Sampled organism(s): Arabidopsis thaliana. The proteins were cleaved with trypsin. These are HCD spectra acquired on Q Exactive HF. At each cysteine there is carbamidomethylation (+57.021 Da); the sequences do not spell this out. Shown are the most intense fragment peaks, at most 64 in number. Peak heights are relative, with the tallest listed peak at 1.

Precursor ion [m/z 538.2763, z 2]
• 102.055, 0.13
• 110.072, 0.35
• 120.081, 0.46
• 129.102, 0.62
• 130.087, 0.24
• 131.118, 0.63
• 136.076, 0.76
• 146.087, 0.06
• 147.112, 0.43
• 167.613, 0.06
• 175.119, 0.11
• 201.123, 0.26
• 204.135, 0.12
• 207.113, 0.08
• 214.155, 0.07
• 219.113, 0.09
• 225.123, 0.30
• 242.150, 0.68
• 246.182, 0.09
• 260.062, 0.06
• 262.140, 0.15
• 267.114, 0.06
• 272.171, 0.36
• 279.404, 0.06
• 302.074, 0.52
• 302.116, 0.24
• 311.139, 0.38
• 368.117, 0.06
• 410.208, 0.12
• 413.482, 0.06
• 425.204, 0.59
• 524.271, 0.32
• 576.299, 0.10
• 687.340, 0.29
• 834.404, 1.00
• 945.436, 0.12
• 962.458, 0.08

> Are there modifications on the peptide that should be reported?
No, there is none to report.

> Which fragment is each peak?
mz,ion
147.112,y1 +K
262.140,y2 +D
425.204,y3 +Y
524.271,y4 +V
687.340,y5 +Y
834.404,y6 +F
962.458,y7 +Q
242.150,b2 +LQ
129.102,y1-H2O
130.087,y1-NH3
945.436,y7-NH3
225.123,b2-NH3
214.155,a2
311.139,int FY
410.208,int FYV
120.081,imm F
136.076,imm Y

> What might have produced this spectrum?
1. LQFYVYDK (99%)

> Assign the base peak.
The ion y6 gives the peak at m/z 834.404; it corresponds to the last 6 residues (FYVYDK), charge 1+.

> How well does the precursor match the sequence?
The m/z should be 538.2766 in theory, so the error is -0.5 ppm.